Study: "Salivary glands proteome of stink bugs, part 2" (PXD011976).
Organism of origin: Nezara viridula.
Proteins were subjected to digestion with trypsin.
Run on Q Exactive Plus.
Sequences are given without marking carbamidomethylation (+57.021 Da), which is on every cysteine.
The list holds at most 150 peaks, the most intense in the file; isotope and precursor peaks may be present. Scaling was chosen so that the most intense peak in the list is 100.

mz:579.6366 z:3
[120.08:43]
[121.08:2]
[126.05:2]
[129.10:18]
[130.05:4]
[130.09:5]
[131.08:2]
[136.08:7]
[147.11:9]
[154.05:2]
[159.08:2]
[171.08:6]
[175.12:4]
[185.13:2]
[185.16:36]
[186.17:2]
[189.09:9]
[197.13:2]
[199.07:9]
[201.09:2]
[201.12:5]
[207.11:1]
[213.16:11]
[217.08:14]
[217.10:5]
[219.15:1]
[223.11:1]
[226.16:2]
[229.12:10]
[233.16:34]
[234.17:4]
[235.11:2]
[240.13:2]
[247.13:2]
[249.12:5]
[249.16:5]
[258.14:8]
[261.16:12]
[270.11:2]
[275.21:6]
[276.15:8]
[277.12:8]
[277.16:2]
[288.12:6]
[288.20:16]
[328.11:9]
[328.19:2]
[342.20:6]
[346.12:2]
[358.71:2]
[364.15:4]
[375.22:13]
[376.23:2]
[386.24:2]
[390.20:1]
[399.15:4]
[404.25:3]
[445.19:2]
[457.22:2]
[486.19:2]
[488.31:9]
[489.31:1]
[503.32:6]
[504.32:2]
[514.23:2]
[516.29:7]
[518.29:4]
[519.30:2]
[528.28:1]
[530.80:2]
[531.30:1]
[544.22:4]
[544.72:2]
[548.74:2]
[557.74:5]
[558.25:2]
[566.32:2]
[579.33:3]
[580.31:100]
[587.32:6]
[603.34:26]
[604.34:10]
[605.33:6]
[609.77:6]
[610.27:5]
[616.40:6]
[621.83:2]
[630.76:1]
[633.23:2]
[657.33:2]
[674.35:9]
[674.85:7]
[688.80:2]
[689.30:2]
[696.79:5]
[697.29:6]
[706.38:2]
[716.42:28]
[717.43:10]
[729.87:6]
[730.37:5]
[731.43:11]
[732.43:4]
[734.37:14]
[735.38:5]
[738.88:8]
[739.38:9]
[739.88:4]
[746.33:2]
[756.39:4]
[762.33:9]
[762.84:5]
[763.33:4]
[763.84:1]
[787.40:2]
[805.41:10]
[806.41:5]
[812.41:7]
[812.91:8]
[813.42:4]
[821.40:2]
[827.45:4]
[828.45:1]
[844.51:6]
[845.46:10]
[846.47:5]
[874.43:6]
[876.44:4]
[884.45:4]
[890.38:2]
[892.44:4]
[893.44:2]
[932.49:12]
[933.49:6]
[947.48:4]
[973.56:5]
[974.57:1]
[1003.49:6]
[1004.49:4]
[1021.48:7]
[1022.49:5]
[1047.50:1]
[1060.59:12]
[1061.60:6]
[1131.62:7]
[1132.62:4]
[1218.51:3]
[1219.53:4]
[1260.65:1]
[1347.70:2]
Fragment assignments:
120.08 imm. F
121.08 imm. F M+1
129.10 y1-18
130.09 y1-17
147.11 y1
258.14 y2-18
270.11 int(SEA-18)
276.15 y2
277.16 y2 M+1
288.12 int(SEA)
328.11 int(ESE-18)
328.19 int(DIV)
342.20 int(IDI)
346.12 int(ESE)
358.71 y6(2+)
364.15 int(FES)
375.22 y3
376.23 y3 M+1
445.19 int(SEID)
488.31 y4
489.31 y4 M+1
518.29 b4
519.30 b4 M+1
587.32 b5-18
603.34 y5
604.34 y5 M+1
605.33 y5 M+2
706.38 a6
716.42 y6
717.43 y6 M+1
734.37 b6
735.38 b6 M+1
787.40 b7-18
805.41 b7
806.41 b7 M+1
827.45 y7-18
828.45 y7-18 M+1
845.46 y7
874.43 b8-18
892.44 b8
893.44 b8 M+1
932.49 y8
933.49 y8 M+1
1021.48 b9
Proposed sequence: KLFESEASEIDIVEK
Certainty: confident
Other possibilities: none close
Monoisotopic mass: 1735.8880 Da; Precursor mass error: -0.0 ppm; Explained intensity: 35%; Bond coverage: 10 of 14; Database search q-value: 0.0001; Taxon: Nezara viridula; Order taken from the database: K1-E4, S5-E6